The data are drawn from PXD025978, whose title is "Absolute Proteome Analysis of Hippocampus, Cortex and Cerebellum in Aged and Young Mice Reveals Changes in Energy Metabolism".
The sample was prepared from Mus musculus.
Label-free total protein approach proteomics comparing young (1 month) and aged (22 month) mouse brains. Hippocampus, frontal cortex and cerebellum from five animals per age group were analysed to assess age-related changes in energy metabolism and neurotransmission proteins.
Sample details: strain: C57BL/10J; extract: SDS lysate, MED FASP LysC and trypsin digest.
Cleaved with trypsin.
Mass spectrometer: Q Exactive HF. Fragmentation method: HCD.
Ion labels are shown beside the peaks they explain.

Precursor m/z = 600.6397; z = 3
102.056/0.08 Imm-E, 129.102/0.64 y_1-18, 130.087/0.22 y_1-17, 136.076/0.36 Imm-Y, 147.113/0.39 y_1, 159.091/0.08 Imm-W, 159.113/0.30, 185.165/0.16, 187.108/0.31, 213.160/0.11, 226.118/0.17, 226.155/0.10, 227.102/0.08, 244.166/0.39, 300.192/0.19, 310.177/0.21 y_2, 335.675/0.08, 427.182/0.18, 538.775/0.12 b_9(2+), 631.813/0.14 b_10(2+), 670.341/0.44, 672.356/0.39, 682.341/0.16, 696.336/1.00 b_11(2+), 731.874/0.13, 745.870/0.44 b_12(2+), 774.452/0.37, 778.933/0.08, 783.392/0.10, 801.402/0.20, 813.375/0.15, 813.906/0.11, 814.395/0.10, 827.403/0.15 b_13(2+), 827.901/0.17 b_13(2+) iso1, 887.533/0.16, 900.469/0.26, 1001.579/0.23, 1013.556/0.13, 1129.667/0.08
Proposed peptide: LRGRSFMNNWEVYK, probability 0.90
Modifications: none; Precursor error: +2.0 ppm; Backbone bonds with an ion: 5 of 13; From protein: ATP-dependent 6-phosphofructokinase, muscle type (Pfkm, P47857); Protein positions: 373-386; Organism: Mus musculus; Residues the ladder does not order: L1-N9
Likely also present: LLRIYDLNKPEAEPK, 3+, precursor 600.34. Ions: y_2 = 244.166; y_6 = 670.341; b_6 = 774.452; b_7 = 887.533; b_8 = 1001.579; b_9 = 1129.667